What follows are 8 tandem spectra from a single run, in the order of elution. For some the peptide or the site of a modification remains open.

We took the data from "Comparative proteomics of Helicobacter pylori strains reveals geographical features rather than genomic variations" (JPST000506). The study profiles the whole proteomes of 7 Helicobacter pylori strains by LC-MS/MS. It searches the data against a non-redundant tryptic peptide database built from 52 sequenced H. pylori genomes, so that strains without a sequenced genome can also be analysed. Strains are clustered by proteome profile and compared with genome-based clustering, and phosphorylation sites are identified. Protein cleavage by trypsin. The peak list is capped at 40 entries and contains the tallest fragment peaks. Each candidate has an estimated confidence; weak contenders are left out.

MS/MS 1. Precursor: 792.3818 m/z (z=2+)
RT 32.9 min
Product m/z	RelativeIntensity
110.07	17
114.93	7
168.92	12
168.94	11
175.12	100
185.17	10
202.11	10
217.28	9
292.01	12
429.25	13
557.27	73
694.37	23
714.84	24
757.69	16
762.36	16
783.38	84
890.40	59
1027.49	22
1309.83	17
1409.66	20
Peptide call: VREGDAFDEAYRR [90%]
Peak annotations: 175.12 = y1, 694.37 = y5, 1027.49 = y8, 557.27 = b5, 890.40 = b8, 1409.66 = b12, 783.38 = prec-H2O++

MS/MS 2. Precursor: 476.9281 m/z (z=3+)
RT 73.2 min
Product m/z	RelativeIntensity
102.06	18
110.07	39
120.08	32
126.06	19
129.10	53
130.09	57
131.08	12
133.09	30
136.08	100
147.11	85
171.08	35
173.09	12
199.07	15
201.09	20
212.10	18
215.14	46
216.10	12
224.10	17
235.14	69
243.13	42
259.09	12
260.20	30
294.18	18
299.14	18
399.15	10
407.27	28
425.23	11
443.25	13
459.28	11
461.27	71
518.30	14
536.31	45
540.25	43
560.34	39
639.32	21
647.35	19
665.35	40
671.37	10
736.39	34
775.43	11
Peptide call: LEISPNSQVGASVK [90%]
Peak annotations: 147.11 = y1, 461.27 = y5, 560.34 = y6, 775.43 = y8, 243.13 = b2, 443.25 = b4, 129.10 = y1-H2O, 130.09 = y1-NH3, 671.37 = y7-NH3, 215.14 = a2, 216.10 = internal-GAS, 299.14 = internal-SPN, 102.06 = imm. E
Another precursor seems to contribute: ESAEEFLK, 2+, precursor 476.73. Ions: 260.20 = y2, 407.27 = y3, 536.31 = y4, 665.35 = y5, 736.39 = y6

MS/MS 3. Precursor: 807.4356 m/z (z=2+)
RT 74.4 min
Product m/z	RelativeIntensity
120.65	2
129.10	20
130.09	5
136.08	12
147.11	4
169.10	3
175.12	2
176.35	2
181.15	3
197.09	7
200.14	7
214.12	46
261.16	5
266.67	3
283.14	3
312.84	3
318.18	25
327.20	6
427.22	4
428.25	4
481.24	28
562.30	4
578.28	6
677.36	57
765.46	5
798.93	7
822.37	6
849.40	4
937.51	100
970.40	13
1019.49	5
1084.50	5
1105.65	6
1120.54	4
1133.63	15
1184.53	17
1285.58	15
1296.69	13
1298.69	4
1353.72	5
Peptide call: APVREVLGDPVYGNK [99%]
Peak annotations: 147.11 = y1, 261.16 = y2, 318.18 = y3, 481.24 = y4, 677.36 = y6, 849.40 = y8, 169.10 = b2, 765.46 = b7, 937.51 = b9, 1133.63 = b11, 1296.69 = b12, 1353.72 = b13, 129.10 = y1-H2O, 130.09 = y1-NH3, 798.93 = prec-NH3++, 136.08 = imm. Y

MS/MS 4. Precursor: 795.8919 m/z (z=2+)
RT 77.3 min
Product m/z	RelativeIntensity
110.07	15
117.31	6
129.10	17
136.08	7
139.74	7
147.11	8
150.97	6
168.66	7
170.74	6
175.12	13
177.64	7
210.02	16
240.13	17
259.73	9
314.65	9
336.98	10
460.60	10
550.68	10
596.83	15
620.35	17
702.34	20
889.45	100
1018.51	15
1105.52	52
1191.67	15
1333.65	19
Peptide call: KEEVSEPGDANIFR [90%]
Peak annotations: 175.12 = y1, 620.35 = y5, 889.45 = y8, 1105.52 = y10, 1333.65 = y12, 702.34 = b6, 240.13 = b2-H2O

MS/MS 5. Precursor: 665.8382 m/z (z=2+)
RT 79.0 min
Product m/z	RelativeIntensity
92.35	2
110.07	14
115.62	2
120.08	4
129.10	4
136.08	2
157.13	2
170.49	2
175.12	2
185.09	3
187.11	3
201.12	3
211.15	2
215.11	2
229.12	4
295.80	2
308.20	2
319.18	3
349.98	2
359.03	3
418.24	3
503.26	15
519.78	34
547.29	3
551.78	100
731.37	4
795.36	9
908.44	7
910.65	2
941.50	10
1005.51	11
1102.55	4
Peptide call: LDPPITM[+15.9949]EVSGR [50%]; else LDPPLTM[+15.9949]EVSGR [50%]
These differ only by I and L, which have the same mass.
Peak annotations for the leading candidate: 175.12 = y1, 319.18 = y3, 418.24 = y4, 547.29 = y5, 795.36 = y7, 908.44 = y8, 1005.51 = y9, 503.26 = y9++, 1102.55 = y10, 551.78 = y10++, 229.12 = b2, 215.11 = y2-NH3, 731.37 = y7-CH4SO, 941.50 = y9-CH4SO, 519.78 = y10-CH4SO++, 201.12 = a2, 187.11 = internal-VS, 211.15 = internal-PI, 308.20 = internal-PPI

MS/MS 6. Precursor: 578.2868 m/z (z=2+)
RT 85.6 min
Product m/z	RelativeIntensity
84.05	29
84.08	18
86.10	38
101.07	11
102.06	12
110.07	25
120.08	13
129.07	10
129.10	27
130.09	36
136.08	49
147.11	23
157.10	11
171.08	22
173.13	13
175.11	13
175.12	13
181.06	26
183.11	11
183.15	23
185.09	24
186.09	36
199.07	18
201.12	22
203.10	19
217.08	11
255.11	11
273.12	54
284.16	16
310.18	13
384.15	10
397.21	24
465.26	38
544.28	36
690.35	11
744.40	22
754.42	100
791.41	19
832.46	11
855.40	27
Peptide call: ESGQPIFSYK [99%]
Peak annotations: 147.11 = y1, 310.18 = y2, 397.21 = y3, 544.28 = y4, 754.42 = y6, 217.08 = b2, 129.10 = y1-H2O, 130.09 = y1-NH3, 199.07 = b2-H2O, 384.15 = b4-H2O, 102.06 = a1, 186.09 = internal-GQ, 255.11 = internal-SGQ-H2O, 273.12 = internal-SGQ, 84.05 = imm. E-H2O, 84.08 = imm. K-NH3, 86.10 = imm. L/I, 101.07 = imm. Q, 120.08 = imm. F, 136.08 = imm. Y

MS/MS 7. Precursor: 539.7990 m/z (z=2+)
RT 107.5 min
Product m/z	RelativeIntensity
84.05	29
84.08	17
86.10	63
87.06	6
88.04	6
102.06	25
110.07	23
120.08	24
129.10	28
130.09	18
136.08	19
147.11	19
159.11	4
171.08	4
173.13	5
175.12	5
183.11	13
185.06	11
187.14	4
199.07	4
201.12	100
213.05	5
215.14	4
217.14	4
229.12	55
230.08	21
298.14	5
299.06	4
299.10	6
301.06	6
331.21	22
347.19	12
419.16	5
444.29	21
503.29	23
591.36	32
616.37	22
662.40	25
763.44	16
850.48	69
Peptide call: VESTAFLGVR [99%]
Peak annotations: 175.12 = y1, 331.21 = y3, 444.29 = y4, 591.36 = y5, 662.40 = y6, 763.44 = y7, 850.48 = y8, 229.12 = b2, 298.14 = b3-H2O, 201.12 = a2, 84.05 = imm. E-H2O, 86.10 = imm. L/I, 102.06 = imm. E, 120.08 = imm. F

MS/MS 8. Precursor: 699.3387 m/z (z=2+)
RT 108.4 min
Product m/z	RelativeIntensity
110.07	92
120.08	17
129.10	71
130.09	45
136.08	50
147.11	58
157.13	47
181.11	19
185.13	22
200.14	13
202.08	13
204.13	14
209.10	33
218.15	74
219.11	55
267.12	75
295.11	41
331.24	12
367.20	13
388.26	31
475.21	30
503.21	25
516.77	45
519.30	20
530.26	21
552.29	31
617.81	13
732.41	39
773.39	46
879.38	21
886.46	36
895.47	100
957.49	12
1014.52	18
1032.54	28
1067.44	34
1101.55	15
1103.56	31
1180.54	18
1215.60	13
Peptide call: YMAHYNVMGLAK [99%]
Peak annotations: 147.11 = y1, 218.15 = y2, 331.24 = y3, 388.26 = y4, 519.30 = y5, 732.41 = y7, 895.47 = y8, 1032.54 = y9, 516.77 = y9++, 1103.56 = y10, 552.29 = y10++, 617.81 = y11++, 295.11 = b2, 503.21 = b4, 879.38 = b7, 1067.44 = b9, 1180.54 = b10, 129.10 = y1-H2O, 130.09 = y1-NH3, 200.14 = y2-H2O, 267.12 = a2, 475.21 = a4, 157.13 = internal-LA-CO, 181.11 = internal-AH-CO, 185.13 = internal-LA, 209.10 = internal-AH, 110.07 = imm. H, 136.08 = imm. Y